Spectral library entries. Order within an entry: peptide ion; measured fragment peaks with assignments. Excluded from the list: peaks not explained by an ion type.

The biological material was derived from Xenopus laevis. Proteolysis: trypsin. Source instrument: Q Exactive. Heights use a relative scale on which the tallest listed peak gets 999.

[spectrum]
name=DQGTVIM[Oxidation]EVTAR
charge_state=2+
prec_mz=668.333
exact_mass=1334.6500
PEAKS
(159.077 53) [int GT] (175.119 152) [y1+] (216.098 97) [a2+] (227.066 344) [b2-NH3+] (244.093 999) [b2+]
(246.156 126) [y2+] (284.088 81) [b3-NH3+] (301.114 308) [b3+] (347.204 377) [y3+] (384.152 419) [b4-H2O+]
(402.162 176) [b4+] (418.222 124) [y7++] (446.271 145) [y4+] (483.220 249) [b5-H2O+] (501.229 48) [b5+]
(537.787 105) [y10-H2O++] (575.314 315) [y5+] (601.809 49) [y11-H2O++] (658.352 288) [y6-CH4SO+] (722.350 654) [y6+]
(771.435 604) [y7-CH4SO+] (835.434 970) [y7+] (870.503 295) [y8-CH4SO+] (934.501 470) [y8+] (971.558 127) [y9-CH4SO+]
(1028.570 551) [y10-CH4SO+] (1074.560 107) [y10-H2O+] (1092.570 673) [y10+]
Conf.: 0.99

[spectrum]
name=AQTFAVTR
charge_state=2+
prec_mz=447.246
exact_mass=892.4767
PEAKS
(74.061 16) [immonium T] (84.045 95) [immonium Q-NH3] (101.071 23) [immonium Q] (120.081 81) [immonium F] (158.092 27) [y1-NH3+]
(172.108 80) [a2+] (175.119 125) [y1+] (183.076 475) [b2-NH3+] (200.103 638) [b2+] (221.128 79) [int TF-CO]
(231.114 28) [int TF-H2O] (249.124 20) [int TF] (259.140 60) [y2-NH3+] (276.166 113) [y2+] (283.139 87) [b3-H2O+]
(301.150 96) [b3+] (320.160 78) [int TFA] (338.691 26) [y6-H2O++] (375.235 195) [y3+] (402.723 159) [y7-H2O++]
(419.228 24) [int TFAV] (593.340 434) [y5+] (676.372 38) [y6-H2O+] (694.388 999) [y6+] (805.419 114) [y7-NH3+]
Conf.: 0.99

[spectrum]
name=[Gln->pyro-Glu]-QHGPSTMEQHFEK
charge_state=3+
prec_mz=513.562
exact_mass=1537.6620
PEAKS
(110.072 607) [immonium H] (127.087 171) [int GP-CO] (129.103 387) [y1-H2O+] (130.086 405) [y1-NH3+] (147.113 416) [y1+]
(155.081 161) [int GP] (221.103 709) [a2+] (249.098 999) [b2+] (258.145 117) [y2-H2O+] (276.156 124) [y2+]
(285.135 132) [int HF] (287.126 119) [b6-H2O++] (306.119 425) [b3+] (423.223 310) [y3+] (472.194 159) [b5-H2O+]
(474.717 117) [y7++] (490.202 103) [b5+] (507.890 228) [precursor-NH3+++] (560.286 304) [y4+] (573.240 365) [b6-H2O+]
(591.249 148) [b6+] (617.288 180) [y10++] (645.793 293) [y11++] (671.309 146) [y5-NH3+] (688.346 161) [y5+]
(799.365 112) [y6-H2O+] (817.381 356) [y6+] (948.421 162) [y7+] (979.394 105) [b9+]
Conf.: 0.99